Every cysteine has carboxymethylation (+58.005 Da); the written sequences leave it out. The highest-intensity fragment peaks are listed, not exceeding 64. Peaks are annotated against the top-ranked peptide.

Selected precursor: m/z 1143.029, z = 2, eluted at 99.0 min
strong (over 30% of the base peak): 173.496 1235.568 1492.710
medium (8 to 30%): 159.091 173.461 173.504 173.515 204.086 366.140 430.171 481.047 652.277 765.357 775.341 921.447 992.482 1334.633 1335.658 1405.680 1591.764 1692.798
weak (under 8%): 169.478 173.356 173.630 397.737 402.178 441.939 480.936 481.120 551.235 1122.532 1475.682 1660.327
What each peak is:
ion	m/z
y5	652.28
y6 +I	765.36
y8 +GV	921.45
y9 +A	992.48
y11 +NE	1235.57
y12 +V	1334.63
y13 +A	1405.68
y14 +S	1492.71
y15 +V	1591.76
y16 +T	1692.80
b4	430.17
y14-NH3	1475.68
b7-H2O	775.34
a4	402.18
W immonium	159.09
Putative IDs:
- DAGWYTVSAVNEAGVITCNTR: high
Mods: only the fixed ones; Chemical formula: C97H149N27O35S; Monoisotopic mass: 2284.0430 Da; Intensity explained: 51%; Order not shown by the fragments: D1-W4, N11-E12, G14-V15, T17-R21

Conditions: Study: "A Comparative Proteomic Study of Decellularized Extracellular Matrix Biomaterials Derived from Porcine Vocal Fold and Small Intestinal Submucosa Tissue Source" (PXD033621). The specimen is from Sus scrofa. Protease for the digest: trypsin. Instrument = Orbitrap Fusion.